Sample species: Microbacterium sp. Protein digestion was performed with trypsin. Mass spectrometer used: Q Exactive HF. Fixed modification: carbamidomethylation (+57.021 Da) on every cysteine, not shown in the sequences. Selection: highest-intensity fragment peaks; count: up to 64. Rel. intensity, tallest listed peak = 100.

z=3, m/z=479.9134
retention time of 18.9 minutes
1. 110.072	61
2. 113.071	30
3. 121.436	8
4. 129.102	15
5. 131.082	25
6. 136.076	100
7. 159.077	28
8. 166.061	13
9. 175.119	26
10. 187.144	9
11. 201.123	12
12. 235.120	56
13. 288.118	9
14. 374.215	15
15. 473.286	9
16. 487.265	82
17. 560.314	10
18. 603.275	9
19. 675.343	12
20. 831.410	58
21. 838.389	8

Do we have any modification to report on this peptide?
None.

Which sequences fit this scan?
AKTGEIYDSVQAR 90%

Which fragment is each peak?
136.076 = Y immonium, 175.119 = y1, 235.120 = b5-H2O^2+, 288.118 = int TGE, 374.215 = y3, 473.286 = y4, 560.314 = y5, 675.343 = y6

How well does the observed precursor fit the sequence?
The calculated m/z comes out at 479.9159, for an error of -5.3 ppm.